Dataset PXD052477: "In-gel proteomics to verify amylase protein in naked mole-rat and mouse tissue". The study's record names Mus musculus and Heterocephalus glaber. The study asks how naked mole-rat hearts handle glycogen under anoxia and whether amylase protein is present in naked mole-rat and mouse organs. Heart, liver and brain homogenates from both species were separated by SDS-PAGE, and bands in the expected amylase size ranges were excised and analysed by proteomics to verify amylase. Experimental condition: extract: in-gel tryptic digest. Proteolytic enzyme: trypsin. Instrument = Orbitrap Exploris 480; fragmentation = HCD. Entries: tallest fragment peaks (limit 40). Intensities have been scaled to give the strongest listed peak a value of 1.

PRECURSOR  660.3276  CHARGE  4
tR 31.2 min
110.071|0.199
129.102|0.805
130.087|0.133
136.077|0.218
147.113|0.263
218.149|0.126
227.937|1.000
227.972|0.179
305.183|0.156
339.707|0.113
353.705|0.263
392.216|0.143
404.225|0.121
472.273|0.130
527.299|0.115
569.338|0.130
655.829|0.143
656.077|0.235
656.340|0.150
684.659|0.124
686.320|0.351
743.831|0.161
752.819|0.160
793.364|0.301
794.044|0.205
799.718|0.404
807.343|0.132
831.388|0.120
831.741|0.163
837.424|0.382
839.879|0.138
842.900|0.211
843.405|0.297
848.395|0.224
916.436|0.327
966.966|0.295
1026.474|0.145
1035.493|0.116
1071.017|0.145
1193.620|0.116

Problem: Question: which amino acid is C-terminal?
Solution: Lysine, symbol K.

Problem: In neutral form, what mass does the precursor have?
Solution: 2637.281 Da, where the mass equals 4 times (m/z − 1.00728).

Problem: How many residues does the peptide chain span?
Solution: Its length is 24 residues.

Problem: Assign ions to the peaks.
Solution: 110.07 [imm H], 129.10 [y_1-H2O+], 130.09 [y_1-NH3+], 136.08 [imm Y], 147.11 [y_1+], 218.15 [y_2+], 305.18 [y_3+], 353.71 [b_7++], 392.22 [y_4+], 404.23 [b_8++], 527.30 [b_10++], 569.34 [b_6+], 655.83 [parent-H2O++++], 656.08 [parent-NH3++++], 686.32 [y_12++], 743.83 [y_13++], 793.36 [y_14++], 799.72 [y_22+++], 831.39 [b_23+++], 837.42 [y_23+++], 842.90 [y_15++], 843.41 [y_15++ M+1], 916.44 [y_16++], 966.97 [y_17++], 1026.47 [y_18-H2O++], 1035.49 [y_18++], 1071.02 [y_19++]

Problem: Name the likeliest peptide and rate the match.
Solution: KLGAQAHTFVVDC[+57.0215]SNREGIYSSAK, probability 90%

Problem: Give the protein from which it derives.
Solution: Estradiol 17-beta-dehydrogenase 11 (HSD17B11, G5BSU9, Heterocephalus glaber), residues 82 to 105.

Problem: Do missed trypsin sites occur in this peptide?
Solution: 2 altogether: after K1 and R16.

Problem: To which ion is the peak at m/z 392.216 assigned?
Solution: m/z 392.216 = y_4+; the last 4 residues (SSAK), charge 1+.

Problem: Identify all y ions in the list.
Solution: y1, y2, y3, y4, y12, y13, y14, y15, y16, y17, y18, y19, y22 and y23.